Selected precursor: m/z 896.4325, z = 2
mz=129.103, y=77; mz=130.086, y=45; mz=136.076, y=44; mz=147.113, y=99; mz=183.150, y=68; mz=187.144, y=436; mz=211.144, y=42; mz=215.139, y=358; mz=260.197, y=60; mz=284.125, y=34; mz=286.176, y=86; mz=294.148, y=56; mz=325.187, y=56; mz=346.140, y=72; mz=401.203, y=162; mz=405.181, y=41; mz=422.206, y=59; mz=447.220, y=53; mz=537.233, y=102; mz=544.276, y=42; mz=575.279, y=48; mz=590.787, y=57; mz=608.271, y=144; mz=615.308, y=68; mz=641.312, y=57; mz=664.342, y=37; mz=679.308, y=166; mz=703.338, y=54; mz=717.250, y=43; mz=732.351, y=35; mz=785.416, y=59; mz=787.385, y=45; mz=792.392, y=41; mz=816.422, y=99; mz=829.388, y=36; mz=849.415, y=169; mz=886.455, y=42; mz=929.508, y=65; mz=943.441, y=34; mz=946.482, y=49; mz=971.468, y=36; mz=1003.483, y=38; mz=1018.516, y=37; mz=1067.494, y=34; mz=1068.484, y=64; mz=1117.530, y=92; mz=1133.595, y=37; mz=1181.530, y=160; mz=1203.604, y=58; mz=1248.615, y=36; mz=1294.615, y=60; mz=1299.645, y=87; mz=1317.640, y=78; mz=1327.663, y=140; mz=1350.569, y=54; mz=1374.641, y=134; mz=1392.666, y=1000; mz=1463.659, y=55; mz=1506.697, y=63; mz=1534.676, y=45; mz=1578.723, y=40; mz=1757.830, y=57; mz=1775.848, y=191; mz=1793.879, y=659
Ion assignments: 129.103 = y1-H2O; 130.086 = y1-NH3; 147.113 = y1; 187.144 = a2; 215.139 = b2; 284.125 = int(ADP); 286.176 = b3; 294.148 = y2; 325.187 = int(PLN); 401.203 = b4; 405.181 = y3-NH3; 422.206 = y3; 537.233 = y4; 544.276 = y5-CH4SO; 608.271 = y5; 615.308 = y6-CH4SO; 679.308 = y6; 785.416 = y8-CH4SO; 792.392 = y7; 849.415 = y8; 1003.483 = y9-CH4SO; 1117.530 = y10-CH4SO; 1181.530 = y10; 1294.615 = y11; 1327.663 = y12-CH4SO; 1374.641 = y12-NH3; 1506.697 = y13
Likeliest peptide: TLADPLNW[Dioxidation]GLAADQM[Oxidation]K [90%]
Modified residues: dioxidation on W8 and oxidation on M15 | Formula: C77H122N20O27S | Cleavages seen: 13 of 15 | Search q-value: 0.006 | Precursor neutral mass: 1790.850 Da | Order taken from the database: T1-L2, N7-W8

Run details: Organism of origin: Arabidopsis thaliana. Sample conditions: strain: Col-0; material: root; treatment: biotin 150 µM, 1 h; extract: streptavidin pull-down of biotinylated proteins. Peptides were produced with trypsin as the protease. Acquired on Q Exactive HF. Peaks come from MaxQuant's processed lists, in which most multiply charged fragments are given as 1+.